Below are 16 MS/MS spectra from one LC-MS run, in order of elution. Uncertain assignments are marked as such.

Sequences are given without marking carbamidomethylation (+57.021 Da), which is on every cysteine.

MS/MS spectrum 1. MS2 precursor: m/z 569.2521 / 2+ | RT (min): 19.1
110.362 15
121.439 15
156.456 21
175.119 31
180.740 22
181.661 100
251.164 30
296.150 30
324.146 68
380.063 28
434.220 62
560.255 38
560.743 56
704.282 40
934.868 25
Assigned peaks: y1 = 175.119 | y4 = 434.220 | b6 = 704.282 | prec-H2O(2+) = 560.255 | prec-NH3(2+) = 560.743
Call: RTTDDDMAGR
Conf.: low
Alternatives: nothing close
Observed mass: 1136.490 Da

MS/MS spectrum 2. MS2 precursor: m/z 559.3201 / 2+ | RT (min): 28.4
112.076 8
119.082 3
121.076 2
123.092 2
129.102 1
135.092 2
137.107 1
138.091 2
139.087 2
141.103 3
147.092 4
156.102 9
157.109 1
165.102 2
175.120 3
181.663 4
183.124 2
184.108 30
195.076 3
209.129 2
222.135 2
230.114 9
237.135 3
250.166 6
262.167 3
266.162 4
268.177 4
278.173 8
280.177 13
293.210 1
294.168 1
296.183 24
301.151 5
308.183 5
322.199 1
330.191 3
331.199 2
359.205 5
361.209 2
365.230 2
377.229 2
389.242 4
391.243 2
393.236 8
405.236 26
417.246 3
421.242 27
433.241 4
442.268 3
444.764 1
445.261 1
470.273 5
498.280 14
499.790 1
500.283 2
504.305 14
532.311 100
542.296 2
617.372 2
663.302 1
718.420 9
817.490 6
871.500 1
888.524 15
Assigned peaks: y1 = 175.120 | y5 = 617.372 | y6 = 718.420 | y7 = 817.490 | y8 = 888.524 | y8(2+) = 444.764 | b2 = 230.114 | b3 = 301.151 | y1-H2O = 157.109 | y8-NH3 = 871.500 | y9-H2O(2+) = 499.790 | y9-NH3(2+) = 500.283 | y8(2+) M+1 = 445.261
Call: TQAVTSNLKR
Conf.: fairly high
Alternatives: nothing close
Precursor error: +0.5 ppm
Matched intensity: 13%
Protein: Inositol-3-phosphate synthase (ino1, P9WKI1)
Observed mass: 1116.626 Da

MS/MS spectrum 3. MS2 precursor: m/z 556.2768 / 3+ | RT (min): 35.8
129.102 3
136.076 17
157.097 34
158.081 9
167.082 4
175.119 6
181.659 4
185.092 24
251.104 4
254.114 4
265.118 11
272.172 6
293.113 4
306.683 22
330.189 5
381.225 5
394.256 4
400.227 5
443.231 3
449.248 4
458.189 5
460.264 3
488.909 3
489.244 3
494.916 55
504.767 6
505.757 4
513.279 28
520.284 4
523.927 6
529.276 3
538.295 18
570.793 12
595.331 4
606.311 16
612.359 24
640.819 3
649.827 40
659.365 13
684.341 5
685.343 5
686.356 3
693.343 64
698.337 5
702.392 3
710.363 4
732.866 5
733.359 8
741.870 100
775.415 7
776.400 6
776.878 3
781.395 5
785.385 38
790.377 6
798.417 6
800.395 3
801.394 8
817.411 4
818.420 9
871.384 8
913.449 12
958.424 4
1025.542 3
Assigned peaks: y1 = 175.119 | y2 = 272.172 | y5 = 612.359 | y5(2+) = 306.683 | y7 = 798.417 | y8(2+) = 449.248 | y9 = 1025.542 | y9(2+) = 513.279 | y10(2+) = 570.793 | y11(2+) = 606.311 | y12(2+) = 649.827 | y13(2+) = 693.343 | y14(2+) = 741.870 | y14(3+) = 494.916 | y15(2+) = 785.385 | y15(3+) = 523.927 | b2 = 185.092 | b14(2+) = 698.337 | y5-NH3 = 595.331 | y6-NH3 = 710.363 | y7-NH3 = 781.395 | y9-NH3(2+) = 504.767 | y12-H2O(2+) = 640.819 | y13-H2O(2+) = 684.341 | y14-H2O(2+) = 732.866 | y14-NH3(2+) = 733.359 | y15-NH3(2+) = 776.878 | b2-H2O = 167.082 | a2 = 157.097 | int PSSAD = 458.189
Call: PSPSSADQVADSPRPR
Conf.: high
Alternatives: nothing close
Precursor error: +0.9 ppm
Matched intensity: 72%
Protein: Conserved protein (Rv3210c, O05856)
Observed mass: 1665.809 Da

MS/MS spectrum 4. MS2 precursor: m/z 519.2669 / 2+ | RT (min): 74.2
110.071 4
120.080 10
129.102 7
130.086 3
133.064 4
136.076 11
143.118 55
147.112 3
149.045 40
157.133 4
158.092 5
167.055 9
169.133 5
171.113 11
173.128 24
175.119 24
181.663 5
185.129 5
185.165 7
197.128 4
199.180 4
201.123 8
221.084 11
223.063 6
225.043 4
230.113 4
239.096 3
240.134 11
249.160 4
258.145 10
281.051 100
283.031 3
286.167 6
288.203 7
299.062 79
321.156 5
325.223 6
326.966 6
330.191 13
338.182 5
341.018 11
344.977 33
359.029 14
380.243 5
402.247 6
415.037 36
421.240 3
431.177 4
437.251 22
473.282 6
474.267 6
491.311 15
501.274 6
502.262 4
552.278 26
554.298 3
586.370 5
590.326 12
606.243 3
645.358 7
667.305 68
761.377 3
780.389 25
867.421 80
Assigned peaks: y1 = 175.119 | y2 = 338.182 | y3 = 437.251 | y4 = 552.278 | y5 = 667.305 | y6 = 780.389 | y7 = 867.421 | b2 = 171.113 | b3 = 258.145 | y1-NH3 = 158.092 | y2-NH3 = 321.156 | b3-H2O = 240.134 | a2 = 143.118 | int SLDD = 431.177 | immonium Y = 136.076
Call: GLSLDDVYR
Conf.: high
Alternatives: nothing close
Precursor error: +0.3 ppm
Matched intensity: 38%
Protein: Phosphoribosyl-ATP pyrophosphatase (hisE, P9WMM9)
Observed mass: 1036.519 Da

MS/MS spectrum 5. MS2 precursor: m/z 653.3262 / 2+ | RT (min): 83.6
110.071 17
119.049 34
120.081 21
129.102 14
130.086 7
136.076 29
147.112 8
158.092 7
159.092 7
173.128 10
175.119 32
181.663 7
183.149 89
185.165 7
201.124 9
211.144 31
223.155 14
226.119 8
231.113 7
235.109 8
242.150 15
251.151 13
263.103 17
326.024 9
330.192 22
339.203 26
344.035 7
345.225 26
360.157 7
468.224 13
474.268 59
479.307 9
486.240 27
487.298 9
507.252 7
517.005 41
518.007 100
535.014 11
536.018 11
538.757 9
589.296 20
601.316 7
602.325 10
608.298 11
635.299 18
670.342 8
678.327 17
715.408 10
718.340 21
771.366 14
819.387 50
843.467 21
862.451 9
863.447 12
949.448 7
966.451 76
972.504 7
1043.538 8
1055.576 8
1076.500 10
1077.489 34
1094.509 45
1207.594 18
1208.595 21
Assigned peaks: y1 = 175.119 | y4 = 487.298 | y5 = 602.325 | y6 = 715.408 | y8 = 843.467 | y9 = 972.504 | y10 = 1043.538 | b2 = 263.103 | y1-NH3 = 158.092 | a2 = 235.109 | immonium F = 120.081
Call: FDAEGALDAIQR
Conf.: fairly high
Alternatives: nothing close
Precursor error: +1.4 ppm
Matched intensity: 12%
Protein: Probable fatty-acid-CoA ligase FadD4 (Fatty-acid-CoA synthetase) (Fatty-acid-CoA synthase) (fadD4, P96396)
Observed mass: 1304.638 Da

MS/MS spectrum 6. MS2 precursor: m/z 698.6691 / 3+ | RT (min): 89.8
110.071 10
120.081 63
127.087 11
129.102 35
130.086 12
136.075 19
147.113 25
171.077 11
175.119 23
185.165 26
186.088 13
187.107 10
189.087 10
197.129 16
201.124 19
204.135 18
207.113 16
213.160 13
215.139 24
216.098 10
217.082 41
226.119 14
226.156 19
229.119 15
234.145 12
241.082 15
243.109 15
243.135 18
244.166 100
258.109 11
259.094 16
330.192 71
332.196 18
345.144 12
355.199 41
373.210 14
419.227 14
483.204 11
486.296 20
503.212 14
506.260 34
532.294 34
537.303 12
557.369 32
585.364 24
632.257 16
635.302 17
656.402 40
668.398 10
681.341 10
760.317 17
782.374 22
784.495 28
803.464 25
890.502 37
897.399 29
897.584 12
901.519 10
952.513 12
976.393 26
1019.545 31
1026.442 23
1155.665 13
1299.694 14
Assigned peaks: y1 = 147.113 | y2 = 244.166 | y3 = 373.210 | y3(2+) = 187.107 | y4 = 486.296 | y5 = 585.364 | y6 = 656.402 | y7 = 803.464 | y8 = 890.502 | y9 = 1019.545 | b2 = 217.082 | b5 = 503.212 | b6 = 632.257 | b7 = 760.317 | b9 = 976.393 | y1-H2O = 129.102 | y1-NH3 = 130.086 | y2-H2O = 226.156 | y3-H2O = 355.199 | a2 = 189.087 | int VL-CO = 185.165 | int VE-CO = 201.124 | int VL = 213.160 | int LE-CO = 215.139 | int SQ = 216.098 | int VE = 229.119 | int LE = 243.135 | int QE = 258.109 | int SQE = 345.144 | immonium F = 120.081
Call: TDASQEQTDVESFAVLEPK
Conf.: high
Alternatives: nothing close
Precursor error: +2.6 ppm
Matched intensity: 55%
Protein: Catalase-peroxidase (katG, P9WIE5)
Observed mass: 2092.985 Da

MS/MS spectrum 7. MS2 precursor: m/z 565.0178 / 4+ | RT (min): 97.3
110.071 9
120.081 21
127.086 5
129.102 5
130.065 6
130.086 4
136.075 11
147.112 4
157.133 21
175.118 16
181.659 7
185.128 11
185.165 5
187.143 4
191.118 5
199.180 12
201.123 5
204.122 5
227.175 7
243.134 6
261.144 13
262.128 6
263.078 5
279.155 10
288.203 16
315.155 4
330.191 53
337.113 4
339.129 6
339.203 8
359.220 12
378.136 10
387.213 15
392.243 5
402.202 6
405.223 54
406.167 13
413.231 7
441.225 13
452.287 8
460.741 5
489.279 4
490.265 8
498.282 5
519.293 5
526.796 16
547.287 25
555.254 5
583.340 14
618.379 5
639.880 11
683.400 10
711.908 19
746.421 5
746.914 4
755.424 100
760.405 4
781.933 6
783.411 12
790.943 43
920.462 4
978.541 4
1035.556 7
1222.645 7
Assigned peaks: y1 = 175.118 | y3 = 441.225 | y7 = 783.411 | y8 = 920.462 | y8(2+) = 460.741 | a2 = 191.118 | immonium H = 110.071 | immonium F = 120.081
Call: FADPSGNCLEVFHGTALEHR
Conf.: low
Alternatives: nothing close
Observed mass: 2256.042 Da

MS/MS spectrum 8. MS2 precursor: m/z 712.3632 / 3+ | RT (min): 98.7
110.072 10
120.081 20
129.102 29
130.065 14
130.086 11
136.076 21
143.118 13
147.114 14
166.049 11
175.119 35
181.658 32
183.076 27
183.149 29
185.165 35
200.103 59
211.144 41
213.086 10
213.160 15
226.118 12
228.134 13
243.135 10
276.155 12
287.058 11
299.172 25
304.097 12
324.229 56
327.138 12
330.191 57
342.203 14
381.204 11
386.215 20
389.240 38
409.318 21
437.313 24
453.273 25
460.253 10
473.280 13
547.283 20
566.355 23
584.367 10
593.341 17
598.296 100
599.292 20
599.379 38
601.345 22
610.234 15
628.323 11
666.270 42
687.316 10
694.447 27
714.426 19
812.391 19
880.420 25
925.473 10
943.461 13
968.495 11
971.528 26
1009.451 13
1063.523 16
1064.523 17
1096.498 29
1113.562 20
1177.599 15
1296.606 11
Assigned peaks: y1 = 147.114 | y4 = 460.253 | y5 = 547.283 | y10 = 1063.523 | b2 = 200.103 | b3 = 299.172 | y1-H2O = 129.102 | y1-NH3 = 130.086 | b2-NH3 = 183.076 | y10 M+1 = 1064.523
Call: AQVMGDLDKLTGNMISNQAK as its M+1 isotope
Conf.: fairly high
Alternatives: nothing close
Matched intensity: 16%
Observed mass: 2134.068 Da (M+1 peak)

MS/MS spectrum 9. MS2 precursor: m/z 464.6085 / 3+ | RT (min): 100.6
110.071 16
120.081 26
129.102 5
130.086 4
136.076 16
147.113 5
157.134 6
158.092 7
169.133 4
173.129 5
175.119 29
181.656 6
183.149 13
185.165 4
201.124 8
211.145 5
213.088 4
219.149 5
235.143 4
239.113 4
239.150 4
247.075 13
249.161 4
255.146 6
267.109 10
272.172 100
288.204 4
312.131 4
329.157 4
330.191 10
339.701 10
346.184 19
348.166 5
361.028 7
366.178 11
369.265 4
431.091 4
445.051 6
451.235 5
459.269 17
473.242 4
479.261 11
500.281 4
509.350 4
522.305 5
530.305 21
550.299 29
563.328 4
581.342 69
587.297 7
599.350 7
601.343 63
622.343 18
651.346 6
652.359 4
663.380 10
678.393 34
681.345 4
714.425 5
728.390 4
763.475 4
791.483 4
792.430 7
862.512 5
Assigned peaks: y1 = 175.119 | y3 = 346.184 | y4 = 459.269 | y5 = 530.305 | y6 = 601.343 | y7 = 714.425 | b3 = 369.265 | b5 = 581.342 | b6 = 678.393 | b6(2+) = 339.701 | b7 = 791.483 | b8 = 862.512 | y1-NH3 = 158.092 | y3-NH3 = 329.157 | b2-NH3 = 239.150 | b2-NH3(2+) = 120.081 | b5-H2O = 563.328 | int IP-CO = 183.149 | int IP = 211.145 | int PD = 213.088
Call: VRIPDPIAALGNR
Conf.: high
Alternatives: nothing close
Precursor error: -0.6 ppm
Matched intensity: 46%
Protein: Carotenoid cleavage oxygenase (Rv0654, P9WPR5)
Observed mass: 1390.804 Da

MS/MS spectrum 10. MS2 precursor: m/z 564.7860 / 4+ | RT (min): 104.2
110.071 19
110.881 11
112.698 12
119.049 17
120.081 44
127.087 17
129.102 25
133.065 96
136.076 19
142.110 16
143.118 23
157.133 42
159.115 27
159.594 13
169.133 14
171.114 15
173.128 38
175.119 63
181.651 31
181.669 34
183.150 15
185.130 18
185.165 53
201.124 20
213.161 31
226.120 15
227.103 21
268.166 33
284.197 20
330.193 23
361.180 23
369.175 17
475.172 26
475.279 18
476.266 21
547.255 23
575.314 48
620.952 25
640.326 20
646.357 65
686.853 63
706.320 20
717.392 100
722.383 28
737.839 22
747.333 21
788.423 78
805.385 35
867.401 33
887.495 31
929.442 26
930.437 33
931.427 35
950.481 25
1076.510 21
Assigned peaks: y1 = 175.119 | y4 = 476.266 | y8 = 929.442 | y9 = 1076.510 | y12(2+) = 686.853 | y17(2+) = 930.437 | b2 = 213.161 | b3 = 284.197 | a2 = 185.165 | immonium H = 110.071 | immonium F = 120.081
Call: IVALGAEDDPAKFNMAHMGLR
Conf.: fairly high
Alternatives: nothing close
Precursor error: -1.9 ppm
Matched intensity: 23%
Protein: Glycogen phosphorylase (glgP, P9WMW1)
Observed mass: 2255.115 Da

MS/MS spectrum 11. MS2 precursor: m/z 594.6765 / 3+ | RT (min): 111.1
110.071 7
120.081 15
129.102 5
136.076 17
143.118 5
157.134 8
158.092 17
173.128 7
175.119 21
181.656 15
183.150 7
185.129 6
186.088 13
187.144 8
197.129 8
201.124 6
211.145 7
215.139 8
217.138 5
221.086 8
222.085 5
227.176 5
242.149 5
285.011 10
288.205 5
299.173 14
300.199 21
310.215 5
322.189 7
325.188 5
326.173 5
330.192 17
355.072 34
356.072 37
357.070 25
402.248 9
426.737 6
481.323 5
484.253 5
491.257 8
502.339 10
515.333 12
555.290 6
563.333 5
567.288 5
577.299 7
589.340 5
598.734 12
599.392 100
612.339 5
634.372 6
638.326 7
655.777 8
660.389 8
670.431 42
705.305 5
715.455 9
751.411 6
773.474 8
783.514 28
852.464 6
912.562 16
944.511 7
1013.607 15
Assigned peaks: y1 = 175.119 | y2 = 288.205 | y4 = 502.339 | y5 = 599.392 | y5(2+) = 300.199 | y6 = 670.431 | y7 = 783.514 | y8 = 912.562 | y9 = 1013.607 | b2 = 186.088 | b3 = 299.173 | b5 = 484.253 | b6 = 555.290 | b7-H2O = 638.326 | b8-H2O = 751.411 | b9-H2O = 852.464 | a2 = 158.092 | int AI-CO = 157.134 | int AI = 185.129 | int TL-CO = 187.144 | int TL-H2O = 197.129 | int TL = 215.139 | int LL = 227.176
Call: NAINAATLTELAPTLLR
Conf.: high
Alternatives: nothing close
Precursor error: +1.7 ppm
Matched intensity: 49%
Protein: Probable enoyl-CoA hydratase EchA10 (Enoyl hydrase) (Unsaturated acyl-CoA hydratase) (Crotonase) (echA10, O06542)
Observed mass: 1781.008 Da

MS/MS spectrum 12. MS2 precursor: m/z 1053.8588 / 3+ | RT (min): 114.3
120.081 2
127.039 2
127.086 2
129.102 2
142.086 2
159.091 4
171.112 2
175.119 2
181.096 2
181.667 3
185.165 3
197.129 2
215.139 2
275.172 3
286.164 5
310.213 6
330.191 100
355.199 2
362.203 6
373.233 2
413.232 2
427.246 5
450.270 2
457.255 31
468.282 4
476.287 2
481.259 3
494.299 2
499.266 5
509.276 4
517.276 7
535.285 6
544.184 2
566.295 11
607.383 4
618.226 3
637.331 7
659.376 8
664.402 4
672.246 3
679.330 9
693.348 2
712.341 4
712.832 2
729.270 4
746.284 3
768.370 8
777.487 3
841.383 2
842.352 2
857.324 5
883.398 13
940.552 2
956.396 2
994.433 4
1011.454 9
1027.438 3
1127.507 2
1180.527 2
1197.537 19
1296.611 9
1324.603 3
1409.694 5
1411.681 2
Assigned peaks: y3 = 275.172 | y4 = 362.203 | y5 = 509.276 | y6 = 566.295 | y7 = 637.331 | y8 = 768.370 | y9 = 883.398 | y10 = 1011.454 | y11 = 1197.537 | y12 = 1296.611 | y13 = 1409.694 | b2 = 215.139 | y1-H2O = 129.102 | y10-NH3 = 994.433 | b2-H2O = 197.129 | b3-H2O = 310.213 | b6-H2O = 607.383 | b7-H2O = 664.402 | b8-H2O = 777.487 | int PTVG = 355.199 | int PTVGI = 468.282 | int PNCDG = 544.184 | immonium F = 120.081 | immonium W = 159.091
Call: LTIPTVGIGAGPNCDGQVLVWQDMAGFSGAK
Conf.: fairly high
Alternatives: nothing close
Precursor error: +0.5 ppm
Matched intensity: 35%
Protein: 3-methyl-2-oxobutanoate hydroxymethyltransferase (panB, P9WIL7)
Observed mass: 3158.555 Da

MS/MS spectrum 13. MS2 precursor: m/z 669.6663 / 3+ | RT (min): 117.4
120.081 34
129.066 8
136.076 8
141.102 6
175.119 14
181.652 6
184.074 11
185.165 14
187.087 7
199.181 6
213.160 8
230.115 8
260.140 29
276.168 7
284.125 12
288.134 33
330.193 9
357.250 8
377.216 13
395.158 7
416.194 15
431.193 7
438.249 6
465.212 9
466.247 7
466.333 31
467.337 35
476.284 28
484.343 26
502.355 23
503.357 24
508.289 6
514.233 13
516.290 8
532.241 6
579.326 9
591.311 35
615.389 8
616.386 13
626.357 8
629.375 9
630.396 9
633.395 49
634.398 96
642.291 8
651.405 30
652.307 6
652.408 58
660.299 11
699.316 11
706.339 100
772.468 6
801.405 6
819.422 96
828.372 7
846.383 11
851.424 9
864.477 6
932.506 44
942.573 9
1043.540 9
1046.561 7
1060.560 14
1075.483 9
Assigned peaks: y1 = 175.119 | y2 = 276.168 | y3 = 377.216 | y4 = 476.284 | y5 = 591.311 | y6 = 706.339 | y7 = 819.422 | y8 = 932.506 | y9 = 1060.560 | b2 = 288.134 | b3 = 416.194 | b6 = 699.316 | b7 = 846.383 | b9 = 1075.483 | y7-H2O = 801.405 | y9-NH3 = 1043.540 | y15-H2O(2+) = 851.424 | b7-H2O = 828.372 | a2 = 260.140 | int TQ = 230.115 | int PAD = 284.125 | int PADF = 431.193 | int PADFT = 532.241 | int PADFTQ = 660.299 | immonium F = 120.081
Call: TWQPADFTQLLDDVTTR
Conf.: high
Alternatives: nothing close
Precursor error: +1.3 ppm
Matched intensity: 48%
Protein: Conserved protein (Rv1637c, O06154)
Observed mass: 2005.977 Da

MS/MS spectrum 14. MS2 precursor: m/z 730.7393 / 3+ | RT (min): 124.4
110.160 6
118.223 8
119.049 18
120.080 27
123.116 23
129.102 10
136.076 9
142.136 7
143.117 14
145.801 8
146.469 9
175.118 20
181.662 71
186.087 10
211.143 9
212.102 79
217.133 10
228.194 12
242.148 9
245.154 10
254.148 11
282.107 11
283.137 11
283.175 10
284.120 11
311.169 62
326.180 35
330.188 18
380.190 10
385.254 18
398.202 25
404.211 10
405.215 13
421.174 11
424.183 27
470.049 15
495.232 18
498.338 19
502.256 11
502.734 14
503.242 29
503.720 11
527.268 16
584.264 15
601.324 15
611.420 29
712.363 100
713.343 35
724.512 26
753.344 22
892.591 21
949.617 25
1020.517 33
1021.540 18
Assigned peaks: y1 = 175.118 | y3 = 385.254 | y4 = 498.338 | y5 = 611.420 | y6 = 724.512 | y8 = 892.591 | y9 = 949.617
Call: VDLEGLDELADAGPALLLPLR
Conf.: fairly high
Alternatives: nothing close
Precursor error: +0.8 ppm
Matched intensity: 14%
Protein: Oxygen sensor histidine kinase response regulator DevS/DosS (devS, P9WGK3)
Observed mass: 2189.196 Da

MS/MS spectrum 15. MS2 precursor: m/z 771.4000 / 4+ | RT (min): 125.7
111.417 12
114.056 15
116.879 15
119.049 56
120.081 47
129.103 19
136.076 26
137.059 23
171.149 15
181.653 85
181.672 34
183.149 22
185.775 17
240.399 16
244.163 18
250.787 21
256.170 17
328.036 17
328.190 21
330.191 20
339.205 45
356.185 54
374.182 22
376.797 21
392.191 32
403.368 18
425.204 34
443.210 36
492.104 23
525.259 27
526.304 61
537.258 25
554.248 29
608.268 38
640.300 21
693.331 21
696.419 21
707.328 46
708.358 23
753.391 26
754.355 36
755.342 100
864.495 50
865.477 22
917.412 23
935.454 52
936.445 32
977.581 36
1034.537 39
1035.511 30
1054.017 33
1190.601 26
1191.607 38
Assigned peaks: y5 = 608.268 | y6 = 707.328 | y8 = 935.454 | y9 = 1034.537 | y11 = 1190.601 | b6 = 526.304 | b9 = 864.495 | b10 = 977.581 | y1-H2O = 129.103 | int VDL = 328.190 | int PIQ = 339.205 | immonium F = 120.081 | y11 M+1 = 1191.607
Call: LGANAVPIQLPVGAEADFEGVVDLVEM[Oxidation]NAK
Conf.: fairly high
Alternatives: nothing close
Precursor error: +0.5 ppm
Matched intensity: 31%
Protein: Elongation factor G (fusA, P9WNM7)
Observed mass: 3081.571 Da

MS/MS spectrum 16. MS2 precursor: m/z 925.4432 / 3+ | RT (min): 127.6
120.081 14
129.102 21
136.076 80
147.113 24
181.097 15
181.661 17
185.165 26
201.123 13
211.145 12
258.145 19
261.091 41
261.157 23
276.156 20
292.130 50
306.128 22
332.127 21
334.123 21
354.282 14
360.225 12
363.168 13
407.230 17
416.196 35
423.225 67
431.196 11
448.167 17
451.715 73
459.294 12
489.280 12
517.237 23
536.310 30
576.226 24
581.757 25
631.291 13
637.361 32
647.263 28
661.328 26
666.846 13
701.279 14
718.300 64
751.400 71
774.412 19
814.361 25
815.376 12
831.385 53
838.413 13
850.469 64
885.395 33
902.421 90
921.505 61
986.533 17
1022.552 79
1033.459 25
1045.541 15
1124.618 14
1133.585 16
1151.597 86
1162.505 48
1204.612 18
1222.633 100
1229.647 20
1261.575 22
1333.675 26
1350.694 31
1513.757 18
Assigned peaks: y1 = 147.113 | y2 = 276.156 | y3 = 423.225 | y4 = 536.310 | y5 = 637.361 | y6 = 751.400 | y7 = 850.469 | y8 = 921.505 | y9 = 1022.552 | y10 = 1151.597 | y11 = 1222.633 | y12 = 1350.694 | y13 = 1513.757 | b2 = 334.123 | b3 = 448.167 | b4 = 576.226 | b5 = 647.263 | b6 = 718.300 | b7 = 831.385 | b8 = 902.421 | b9 = 1033.459 | b10 = 1162.505 | b11 = 1261.575 | y1-H2O = 129.102 | y2-H2O = 258.145 | y10-H2O = 1133.585 | y12-NH3 = 1333.675 | y12-H2O(2+) = 666.846 | b6-NH3 = 701.279 | b7-NH3 = 814.361 | b8-NH3 = 885.395 | a2 = 306.128 | int ME = 261.091 | int YQ = 292.130 | int AME = 332.127 | int YQA = 363.168 | int AMEV = 431.196 | immonium F = 120.081 | immonium Y = 136.076
Call: M[Oxidation]WNQAALAMEVYQAETAVNTLFEK
Conf.: high
Alternatives: nothing close
Precursor error: -0.5 ppm
Matched intensity: 75%
Protein: PPE family immunomodulator PPE68 (PPE68, P9WHW9)
Observed mass: 2773.308 Da

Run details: The biological source of the sample is Mycobacterium tuberculosis H37Rv. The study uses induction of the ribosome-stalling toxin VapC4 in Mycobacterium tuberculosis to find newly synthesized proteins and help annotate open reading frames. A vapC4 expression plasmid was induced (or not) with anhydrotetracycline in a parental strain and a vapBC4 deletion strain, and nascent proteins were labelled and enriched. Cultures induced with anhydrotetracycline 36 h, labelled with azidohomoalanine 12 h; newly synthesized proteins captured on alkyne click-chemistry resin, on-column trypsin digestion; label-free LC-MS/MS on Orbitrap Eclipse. The proteins had been digested by trypsin. Data were collected on Orbitrap Eclipse.